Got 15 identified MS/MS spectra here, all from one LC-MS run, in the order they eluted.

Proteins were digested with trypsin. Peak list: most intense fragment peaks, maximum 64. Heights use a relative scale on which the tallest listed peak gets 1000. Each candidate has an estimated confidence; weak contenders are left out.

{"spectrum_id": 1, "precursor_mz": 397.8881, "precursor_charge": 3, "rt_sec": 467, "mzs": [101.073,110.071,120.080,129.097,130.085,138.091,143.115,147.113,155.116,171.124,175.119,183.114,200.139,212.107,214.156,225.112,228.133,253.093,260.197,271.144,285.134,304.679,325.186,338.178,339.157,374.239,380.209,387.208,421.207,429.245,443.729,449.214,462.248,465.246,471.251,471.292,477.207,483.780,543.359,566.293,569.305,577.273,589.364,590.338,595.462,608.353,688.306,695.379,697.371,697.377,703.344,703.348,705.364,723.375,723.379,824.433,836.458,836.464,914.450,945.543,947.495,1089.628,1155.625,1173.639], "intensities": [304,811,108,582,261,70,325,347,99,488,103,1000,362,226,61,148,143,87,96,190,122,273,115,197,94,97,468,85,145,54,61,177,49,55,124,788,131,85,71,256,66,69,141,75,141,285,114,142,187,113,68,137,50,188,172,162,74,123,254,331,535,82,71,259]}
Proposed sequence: QVQIDHPNLK
Confidence: confident, 99%
Peak assignments: 147.113 is y(1); 260.197 is y(2); 374.239 is y(3); 471.292 is y(4); 608.353 is y(5); 304.679 is y(5)++; 723.379 is y(6); 836.464 is y(7); 228.133 is b(2); 130.085 is y(1)-NH3; 705.364 is y(6)-H2O; 947.495 is y(8)-NH3; 338.178 is b(3)-H2O; 566.293 is b(5)-H2O; 703.348 is b(6)-H2O; 914.450 is b(8)-H2O; 200.139 is a(2); 325.186 is int. PNL; 462.248 is int. HPNL; 110.071 is imm H

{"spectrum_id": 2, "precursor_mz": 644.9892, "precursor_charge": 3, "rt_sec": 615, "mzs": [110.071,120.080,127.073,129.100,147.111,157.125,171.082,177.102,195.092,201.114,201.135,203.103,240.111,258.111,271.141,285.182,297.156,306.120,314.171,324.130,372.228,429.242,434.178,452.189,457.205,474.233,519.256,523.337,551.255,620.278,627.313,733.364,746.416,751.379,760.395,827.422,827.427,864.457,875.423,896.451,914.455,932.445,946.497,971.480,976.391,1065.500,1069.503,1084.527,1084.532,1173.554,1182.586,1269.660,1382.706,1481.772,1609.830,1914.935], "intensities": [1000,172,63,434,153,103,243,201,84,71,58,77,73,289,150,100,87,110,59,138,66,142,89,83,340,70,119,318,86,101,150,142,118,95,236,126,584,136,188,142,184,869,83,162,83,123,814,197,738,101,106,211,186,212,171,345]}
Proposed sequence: EGHQVSILHGDLQSQER
Confidence: confident, 99%
Peak assignments: 519.256 is y(4); 760.395 is y(6); 875.423 is y(7); 932.445 is y(8); 1069.503 is y(9); 1182.586 is y(10); 1382.706 is y(12); 1481.772 is y(13); 1609.830 is y(14); 324.130 is b(3); 452.189 is b(4); 551.255 is b(5); 751.379 is b(7); 864.457 is b(8); 306.120 is b(3)-H2O; 434.178 is b(4)-H2O; 620.278 is b(6)-H2O; 733.364 is b(7)-H2O; 258.111 is int. QE; 110.071 is imm H

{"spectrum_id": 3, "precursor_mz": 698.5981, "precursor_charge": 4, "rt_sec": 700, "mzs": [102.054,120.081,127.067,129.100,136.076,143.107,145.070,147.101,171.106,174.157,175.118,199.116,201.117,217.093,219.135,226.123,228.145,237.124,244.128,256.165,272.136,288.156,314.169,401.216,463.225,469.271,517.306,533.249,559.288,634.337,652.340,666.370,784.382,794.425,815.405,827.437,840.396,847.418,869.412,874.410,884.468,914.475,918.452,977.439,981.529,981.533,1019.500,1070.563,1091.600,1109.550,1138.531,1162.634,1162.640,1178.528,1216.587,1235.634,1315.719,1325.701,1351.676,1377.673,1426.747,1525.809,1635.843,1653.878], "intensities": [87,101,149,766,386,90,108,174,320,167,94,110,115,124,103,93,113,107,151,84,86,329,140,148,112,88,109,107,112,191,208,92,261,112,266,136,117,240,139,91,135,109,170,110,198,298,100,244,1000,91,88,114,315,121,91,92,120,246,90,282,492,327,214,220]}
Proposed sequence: VKDPETGM[+15.9949]TYQVTYAPSLQHKPER
Confidence: probable, 90%
Peak assignments: 175.118 is y(1); 401.216 is y(3); 666.370 is y(5); 794.425 is y(6); 1091.600 is y(9); 1162.634 is y(10); 1325.701 is y(11); 1426.747 is y(12); 1525.809 is y(13); 1653.878 is y(14); 827.437 is y(14)++; 874.410 is b(8); 1216.587 is y(21)-NH3++; 652.340 is b(6)-H2O; 102.054 is imm E; 136.076 is imm Y

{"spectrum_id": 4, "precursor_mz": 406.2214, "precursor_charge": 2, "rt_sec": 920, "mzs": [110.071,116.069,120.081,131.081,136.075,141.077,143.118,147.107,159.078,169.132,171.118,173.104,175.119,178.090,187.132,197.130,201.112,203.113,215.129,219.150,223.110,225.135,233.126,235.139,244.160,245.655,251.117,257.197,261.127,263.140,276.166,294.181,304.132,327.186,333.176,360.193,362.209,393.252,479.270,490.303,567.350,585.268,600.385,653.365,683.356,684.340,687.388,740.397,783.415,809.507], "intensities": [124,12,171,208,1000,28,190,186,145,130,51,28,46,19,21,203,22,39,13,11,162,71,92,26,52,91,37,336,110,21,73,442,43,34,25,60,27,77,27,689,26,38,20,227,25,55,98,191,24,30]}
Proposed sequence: ASYPVFK
Confidence: confident, 99%
Peak assignments: 294.181 is y(2); 393.252 is y(3); 490.303 is y(4); 245.655 is y(4)++; 653.365 is y(5); 327.186 is y(5)++; 740.397 is y(6); 159.078 is b(2); 304.132 is b(3)-H2O; 131.081 is a(2); 169.132 is int. PV-CO; 197.130 is int. PV; 360.193 is int. YPV; 120.081 is imm F; 136.075 is imm Y

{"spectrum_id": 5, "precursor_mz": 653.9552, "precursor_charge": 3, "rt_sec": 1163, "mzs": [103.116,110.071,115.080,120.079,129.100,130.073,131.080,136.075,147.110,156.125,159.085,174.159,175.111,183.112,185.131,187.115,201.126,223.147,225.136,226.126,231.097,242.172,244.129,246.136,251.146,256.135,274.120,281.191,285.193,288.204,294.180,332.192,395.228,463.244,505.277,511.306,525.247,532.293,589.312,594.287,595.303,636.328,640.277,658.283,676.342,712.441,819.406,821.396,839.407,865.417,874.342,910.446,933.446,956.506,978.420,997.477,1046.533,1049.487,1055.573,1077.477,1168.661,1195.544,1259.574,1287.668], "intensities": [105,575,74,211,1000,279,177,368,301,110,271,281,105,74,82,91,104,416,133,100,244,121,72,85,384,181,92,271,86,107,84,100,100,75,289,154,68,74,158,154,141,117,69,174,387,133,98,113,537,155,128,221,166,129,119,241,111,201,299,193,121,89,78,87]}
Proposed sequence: GTPASWTDM[+15.9949]SAYSGHTFK
Confidence: confident, 99%
Peak assignments: 147.110 is y(1); 294.180 is y(2); 395.228 is y(3); 532.293 is y(4); 589.312 is y(5); 676.342 is y(6); 839.407 is y(7); 910.446 is y(8); 997.477 is y(9); 821.396 is y(7)-H2O; 1195.544 is y(11)-CH4SO; 131.080 is a(2); 658.283 is int. PASWTD; 110.071 is imm H; 120.079 is imm F; 136.075 is imm Y
Looks chimeric with: HLVDEPQNLIK (2+, m/z 653.36): 594.287 is b(5); 712.441 is y(6); 819.406 is b(7); 933.446 is b(8); 956.506 is y(8); 1046.533 is b(9); 1055.573 is y(9); 1168.661 is y(10)

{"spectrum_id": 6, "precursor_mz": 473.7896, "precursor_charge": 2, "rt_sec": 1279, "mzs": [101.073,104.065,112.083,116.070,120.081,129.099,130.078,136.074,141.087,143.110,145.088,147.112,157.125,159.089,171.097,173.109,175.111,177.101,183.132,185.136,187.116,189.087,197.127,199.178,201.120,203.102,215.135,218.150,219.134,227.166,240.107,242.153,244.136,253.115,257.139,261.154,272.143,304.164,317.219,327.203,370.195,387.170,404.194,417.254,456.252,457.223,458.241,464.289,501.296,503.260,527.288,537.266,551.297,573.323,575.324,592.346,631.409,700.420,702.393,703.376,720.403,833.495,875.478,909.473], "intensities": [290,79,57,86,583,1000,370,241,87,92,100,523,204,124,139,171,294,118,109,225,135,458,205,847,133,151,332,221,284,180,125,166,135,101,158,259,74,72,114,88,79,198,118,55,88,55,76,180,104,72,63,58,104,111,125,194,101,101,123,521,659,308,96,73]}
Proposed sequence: LLQQFVAK
Confidence: confident, 99%
Peak assignments: 147.112 is y(1); 218.150 is y(2); 317.219 is y(3); 464.289 is y(4); 592.346 is y(5); 720.403 is y(6); 833.495 is y(7); 417.254 is y(7)++; 201.120 is y(2)-NH3; 575.324 is y(5)-NH3; 703.376 is y(6)-NH3; 199.178 is a(2); 404.194 is int. QQF; 503.260 is int. QQFV; 120.081 is imm F

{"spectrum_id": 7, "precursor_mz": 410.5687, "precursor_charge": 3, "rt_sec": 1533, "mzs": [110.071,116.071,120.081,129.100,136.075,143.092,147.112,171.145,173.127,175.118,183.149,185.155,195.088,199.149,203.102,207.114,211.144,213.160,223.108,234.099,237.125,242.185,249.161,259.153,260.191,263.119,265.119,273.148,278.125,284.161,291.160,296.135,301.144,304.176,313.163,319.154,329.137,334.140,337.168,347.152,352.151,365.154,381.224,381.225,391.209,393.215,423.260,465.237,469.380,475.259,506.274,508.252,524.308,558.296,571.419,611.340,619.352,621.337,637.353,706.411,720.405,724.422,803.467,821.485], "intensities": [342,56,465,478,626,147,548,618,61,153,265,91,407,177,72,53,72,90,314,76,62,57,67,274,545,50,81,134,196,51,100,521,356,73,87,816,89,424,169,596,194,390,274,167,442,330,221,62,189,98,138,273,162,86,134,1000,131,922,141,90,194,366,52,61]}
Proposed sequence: HGTIPLSTYLK
Confidence: confident, 99%
Peak assignments: 147.112 is y(1); 423.260 is y(3); 524.308 is y(4); 611.340 is y(5); 724.422 is y(6); 821.485 is y(7); 195.088 is b(2); 296.135 is b(3); 506.274 is b(5); 619.352 is b(6); 242.185 is y(2)-H2O; 706.411 is y(6)-H2O; 803.467 is y(7)-H2O; 278.125 is b(3)-H2O; 391.209 is b(4)-H2O; 334.140 is int. STY-H2O; 352.151 is int. STY; 465.237 is int. LSTY; 110.071 is imm H; 136.075 is imm Y

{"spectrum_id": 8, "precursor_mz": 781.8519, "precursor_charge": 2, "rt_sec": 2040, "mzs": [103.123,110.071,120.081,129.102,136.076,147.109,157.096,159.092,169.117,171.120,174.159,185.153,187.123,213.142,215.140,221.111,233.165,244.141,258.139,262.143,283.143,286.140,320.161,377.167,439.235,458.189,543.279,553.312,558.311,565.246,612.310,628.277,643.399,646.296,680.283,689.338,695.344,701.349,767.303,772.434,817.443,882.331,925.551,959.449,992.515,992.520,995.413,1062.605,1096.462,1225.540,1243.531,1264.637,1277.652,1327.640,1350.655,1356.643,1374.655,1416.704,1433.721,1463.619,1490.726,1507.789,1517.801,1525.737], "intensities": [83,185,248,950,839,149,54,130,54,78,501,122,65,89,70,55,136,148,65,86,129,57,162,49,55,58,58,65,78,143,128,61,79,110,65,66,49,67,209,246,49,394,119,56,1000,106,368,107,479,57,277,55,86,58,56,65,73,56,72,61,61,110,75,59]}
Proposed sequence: VGYFTLDSDSTDDK
Confidence: probable, 90%
Peak assignments: 262.143 is y(2); 377.167 is y(3); 565.246 is y(5); 767.303 is y(7); 882.331 is y(8); 995.413 is y(9); 1096.462 is y(10); 1243.531 is y(11); 1463.619 is y(13); 157.096 is b(2); 320.161 is b(3); 129.102 is a(2); 215.140 is int. TL; 120.081 is imm F; 136.076 is imm Y

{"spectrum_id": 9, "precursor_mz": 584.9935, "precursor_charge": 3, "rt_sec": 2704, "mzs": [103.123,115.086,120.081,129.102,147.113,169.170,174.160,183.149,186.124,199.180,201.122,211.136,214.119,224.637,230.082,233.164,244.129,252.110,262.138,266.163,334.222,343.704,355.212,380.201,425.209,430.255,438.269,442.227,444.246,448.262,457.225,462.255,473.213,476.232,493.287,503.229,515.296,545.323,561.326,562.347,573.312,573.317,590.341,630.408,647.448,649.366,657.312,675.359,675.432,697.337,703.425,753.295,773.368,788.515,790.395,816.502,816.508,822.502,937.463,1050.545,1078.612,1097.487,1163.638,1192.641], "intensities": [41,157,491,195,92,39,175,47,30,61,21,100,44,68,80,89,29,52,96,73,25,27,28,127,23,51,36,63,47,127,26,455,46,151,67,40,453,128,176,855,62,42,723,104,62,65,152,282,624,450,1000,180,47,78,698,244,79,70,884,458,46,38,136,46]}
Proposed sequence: KHNPLILFDNVISDK
Confidence: confident, 99%
Peak assignments: 147.113 is y(1); 262.138 is y(2); 462.255 is y(4); 561.326 is y(5); 675.359 is y(6); 790.395 is y(7); 937.463 is y(8); 1050.545 is y(9); 1163.638 is y(10); 266.163 is b(2); 380.201 is b(3); 590.341 is b(5); 703.425 is b(6); 816.508 is b(7); 1078.612 is b(9); 1192.641 is b(10); 129.102 is y(1)-H2O; 244.129 is y(2)-H2O; 444.246 is y(4)-H2O; 773.368 is y(7)-NH3; 573.312 is b(5)-NH3; 343.704 is b(6)-NH3++; 562.347 is a(5); 675.432 is a(6); 788.515 is a(7); 186.124 is int. NV-CO; 201.122 is int. IS; 214.119 is int. NV; 252.110 is int. HN; 438.269 is int. NPLI; 442.227 is int. DNVI; 120.081 is imm F

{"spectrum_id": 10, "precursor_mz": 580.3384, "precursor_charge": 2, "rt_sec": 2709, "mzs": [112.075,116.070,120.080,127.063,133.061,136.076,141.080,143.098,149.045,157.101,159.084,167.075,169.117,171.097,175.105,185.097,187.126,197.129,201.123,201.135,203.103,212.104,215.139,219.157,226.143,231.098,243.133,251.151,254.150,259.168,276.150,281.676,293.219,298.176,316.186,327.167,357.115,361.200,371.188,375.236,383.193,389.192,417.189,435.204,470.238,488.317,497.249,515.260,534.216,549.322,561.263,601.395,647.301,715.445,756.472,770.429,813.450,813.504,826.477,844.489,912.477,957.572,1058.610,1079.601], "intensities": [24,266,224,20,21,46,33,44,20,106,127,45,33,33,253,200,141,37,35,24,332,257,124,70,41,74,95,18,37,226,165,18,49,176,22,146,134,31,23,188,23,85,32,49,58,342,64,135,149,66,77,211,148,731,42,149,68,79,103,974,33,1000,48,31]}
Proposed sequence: TTLENLLVTR
Confidence: confident, 99%
Peak assignments: 375.236 is y(3); 488.317 is y(4); 601.395 is y(5); 715.445 is y(6); 844.489 is y(7); 957.572 is y(8); 1058.610 is y(9); 203.103 is b(2); 316.186 is b(3); 826.477 is y(7)-H2O; 298.176 is b(3)-H2O; 175.105 is a(2); 197.129 is int. TL-H2O; 201.123 is int. VT; 215.139 is int. TL; 243.133 is int. LE

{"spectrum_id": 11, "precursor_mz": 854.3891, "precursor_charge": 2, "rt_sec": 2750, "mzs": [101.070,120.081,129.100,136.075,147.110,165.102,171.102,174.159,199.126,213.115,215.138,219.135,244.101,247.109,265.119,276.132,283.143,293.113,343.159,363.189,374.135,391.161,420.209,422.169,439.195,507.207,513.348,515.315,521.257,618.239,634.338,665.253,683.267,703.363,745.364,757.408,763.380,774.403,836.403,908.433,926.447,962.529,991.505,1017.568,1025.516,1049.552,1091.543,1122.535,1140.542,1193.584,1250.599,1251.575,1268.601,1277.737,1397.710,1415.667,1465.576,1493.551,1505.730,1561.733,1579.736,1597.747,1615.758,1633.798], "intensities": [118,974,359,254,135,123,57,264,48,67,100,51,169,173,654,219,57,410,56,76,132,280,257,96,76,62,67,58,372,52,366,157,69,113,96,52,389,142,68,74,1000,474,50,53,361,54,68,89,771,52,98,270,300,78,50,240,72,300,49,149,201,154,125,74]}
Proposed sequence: EYFQDVYELTGSEK
Confidence: confident, 99%
Peak assignments: 363.189 is y(3); 420.209 is y(4); 521.257 is y(5); 634.338 is y(6); 763.380 is y(7); 926.447 is y(8); 1025.516 is y(9); 1140.542 is y(10); 1268.601 is y(11); 1415.667 is y(12); 293.113 is b(2); 683.267 is b(5); 908.433 is y(8)-H2O; 1122.535 is y(10)-H2O; 1250.599 is y(11)-H2O; 1251.575 is y(11)-NH3; 422.169 is b(3)-H2O; 665.253 is b(5)-H2O; 265.119 is a(2); 215.138 is int. LT; 276.132 is int. FQ; 343.159 is int. QDV; 391.161 is int. FQD; 439.195 is int. YFQ; 507.207 is int. DVYE; 101.070 is imm Q; 120.081 is imm F; 136.075 is imm Y

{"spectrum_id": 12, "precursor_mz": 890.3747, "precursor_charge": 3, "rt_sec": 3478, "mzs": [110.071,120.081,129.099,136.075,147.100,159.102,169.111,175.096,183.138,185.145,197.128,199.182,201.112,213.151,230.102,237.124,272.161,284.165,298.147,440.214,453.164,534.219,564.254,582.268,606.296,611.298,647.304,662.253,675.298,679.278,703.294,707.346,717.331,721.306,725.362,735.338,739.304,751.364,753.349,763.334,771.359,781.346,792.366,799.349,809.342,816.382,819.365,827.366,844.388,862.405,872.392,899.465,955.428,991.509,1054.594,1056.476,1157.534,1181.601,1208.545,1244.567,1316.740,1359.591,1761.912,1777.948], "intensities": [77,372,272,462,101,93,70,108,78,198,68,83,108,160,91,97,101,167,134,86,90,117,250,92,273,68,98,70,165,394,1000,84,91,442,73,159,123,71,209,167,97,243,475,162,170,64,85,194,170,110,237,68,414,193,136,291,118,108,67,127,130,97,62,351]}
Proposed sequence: SSYDFFSQSNFDSTTYLDNGMSR
Confidence: probable, 90%
Peak assignments: 564.254 is y(5); 679.278 is y(6); 792.366 is y(7); 955.428 is y(8); 1056.476 is y(9); 1157.534 is y(10); 1244.567 is y(11); 1359.591 is y(12); 453.164 is b(4); 662.253 is y(6)-NH3; 120.081 is imm F; 136.075 is imm Y

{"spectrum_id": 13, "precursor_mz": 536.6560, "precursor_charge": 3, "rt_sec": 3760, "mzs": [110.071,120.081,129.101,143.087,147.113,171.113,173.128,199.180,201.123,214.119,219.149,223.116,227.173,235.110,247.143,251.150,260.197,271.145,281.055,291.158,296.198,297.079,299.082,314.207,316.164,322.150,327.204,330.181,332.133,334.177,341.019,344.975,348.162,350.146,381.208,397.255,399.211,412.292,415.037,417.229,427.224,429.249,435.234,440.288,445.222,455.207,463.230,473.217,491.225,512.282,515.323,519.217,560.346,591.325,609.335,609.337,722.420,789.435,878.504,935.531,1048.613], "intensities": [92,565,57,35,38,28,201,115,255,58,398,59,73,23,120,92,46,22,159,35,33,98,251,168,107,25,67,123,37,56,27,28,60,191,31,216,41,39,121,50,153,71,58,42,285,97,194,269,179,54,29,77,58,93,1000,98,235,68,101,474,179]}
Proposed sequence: VFSILLGGVIPDHLK
Confidence: confident, 99%
Peak assignments: 147.113 is y(1); 260.197 is y(2); 397.255 is y(3); 512.282 is y(4); 609.335 is y(5); 722.420 is y(6); 878.504 is y(8); 935.531 is y(9); 1048.613 is y(10); 247.143 is b(2); 334.177 is b(3); 560.346 is b(5); 129.101 is y(1)-H2O; 591.325 is y(5)-H2O; 316.164 is b(3)-H2O; 429.249 is b(4)-H2O; 219.149 is a(2); 171.113 is int. LG; 173.128 is int. SI-CO; 199.180 is int. IL-CO; 201.123 is int. SI; 214.119 is int. GGV; 227.173 is int. IL; 235.110 is int. FS; 251.150 is int. HL; 296.198 is int. SIL-H2O; 314.207 is int. SIL; 327.204 is int. LGGV; 350.146 is int. PDH; 463.230 is int. IPDH; 110.071 is imm H; 120.081 is imm F

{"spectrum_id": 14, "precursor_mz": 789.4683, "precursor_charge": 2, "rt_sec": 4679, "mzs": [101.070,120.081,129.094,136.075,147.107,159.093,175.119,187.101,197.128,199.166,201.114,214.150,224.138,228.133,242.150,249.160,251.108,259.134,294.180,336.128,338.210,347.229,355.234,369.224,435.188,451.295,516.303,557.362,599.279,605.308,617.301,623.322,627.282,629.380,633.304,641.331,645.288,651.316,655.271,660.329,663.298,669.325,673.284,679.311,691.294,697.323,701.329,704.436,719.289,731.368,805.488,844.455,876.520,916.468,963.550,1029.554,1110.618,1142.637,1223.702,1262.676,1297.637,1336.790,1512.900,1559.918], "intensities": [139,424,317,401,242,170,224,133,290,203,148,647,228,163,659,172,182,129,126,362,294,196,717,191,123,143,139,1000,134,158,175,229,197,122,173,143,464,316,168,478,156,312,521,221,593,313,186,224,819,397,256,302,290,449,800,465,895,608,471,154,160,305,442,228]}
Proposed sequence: QLLLFSATFPITVK
Confidence: confident, 99%
Peak assignments: 347.229 is y(3); 557.362 is y(5); 704.436 is y(6); 805.488 is y(7); 876.520 is y(8); 963.550 is y(9); 1110.618 is y(10); 1223.702 is y(11); 1336.790 is y(12); 242.150 is b(2); 355.234 is b(3); 224.138 is b(2)-H2O; 338.210 is b(3)-NH3; 451.295 is b(4)-NH3; 101.070 is a(1); 120.081 is imm F

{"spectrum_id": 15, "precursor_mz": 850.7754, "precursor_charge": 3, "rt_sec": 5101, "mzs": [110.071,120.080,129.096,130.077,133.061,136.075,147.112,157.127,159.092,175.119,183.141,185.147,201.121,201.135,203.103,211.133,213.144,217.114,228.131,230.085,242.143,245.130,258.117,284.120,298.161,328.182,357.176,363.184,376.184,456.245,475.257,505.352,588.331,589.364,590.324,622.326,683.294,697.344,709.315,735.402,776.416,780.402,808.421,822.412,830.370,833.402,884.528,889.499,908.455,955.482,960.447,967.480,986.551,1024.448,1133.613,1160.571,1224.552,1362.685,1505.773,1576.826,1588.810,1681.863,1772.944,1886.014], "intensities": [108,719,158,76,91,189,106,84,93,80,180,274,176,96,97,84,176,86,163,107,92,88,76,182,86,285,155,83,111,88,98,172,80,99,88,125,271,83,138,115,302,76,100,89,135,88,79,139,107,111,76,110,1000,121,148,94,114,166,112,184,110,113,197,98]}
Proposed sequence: IVDIFFPADAVNDFPISVQVSEK
Confidence: confident, 99%
Peak assignments: 147.112 is y(1); 363.184 is y(3); 590.324 is y(5); 776.416 is y(7); 889.499 is y(8); 986.551 is y(9); 1133.613 is y(10); 1362.685 is y(12); 908.455 is y(17)++; 328.182 is b(3); 588.331 is b(5); 735.402 is b(6); 1160.571 is y(21)-H2O++; 357.176 is int. ADAV; 376.184 is int. DIF; 475.257 is int. VDIF; 120.080 is imm F